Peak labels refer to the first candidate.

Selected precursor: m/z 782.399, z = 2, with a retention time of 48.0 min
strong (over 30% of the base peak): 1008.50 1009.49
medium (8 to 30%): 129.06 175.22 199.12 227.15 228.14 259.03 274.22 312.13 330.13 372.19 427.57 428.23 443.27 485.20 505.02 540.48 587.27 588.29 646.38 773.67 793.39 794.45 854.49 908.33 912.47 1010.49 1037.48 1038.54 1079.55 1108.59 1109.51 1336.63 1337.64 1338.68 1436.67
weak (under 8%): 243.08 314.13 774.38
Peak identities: 793.39 y6+, 1336.63 y11+, 1037.48 y8+, 794.45 y6+ 13C, 646.38 y5+, 1038.54 y8+ 13C, 908.33 y7+, 1108.59 y9+, 773.67 prec-H2O++, 175.22 y1+, 228.14 b2+, 428.23 a4+, 774.38 prec-NH3++, 314.13 a3+
Sequence: KVNNAEDFPNLFR (0.90)
Chemical formula: C70H106N20O21; Matched intensity: 23%; From protein: acetyl-CoA carboxylase (acaca.S, A0A1L8H7I7); Species: Xenopus laevis; Precursor neutral mass: 1562.783 Da; Order not fixed by the main ion series: K1-V2, P9-F12

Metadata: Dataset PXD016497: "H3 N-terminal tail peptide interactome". Organism(s): Xenopus laevis. Recorded for this sample: material: egg extract; extract: biotinylated H3.3 N-terminal tail peptide pull-down, streptavidin beads. Protein digestion was performed with trypsin. Spectra were acquired by HCD fragmentation; the instrument was Orbitrap Fusion. MS2 resolution: low (0.5 m/z tolerance).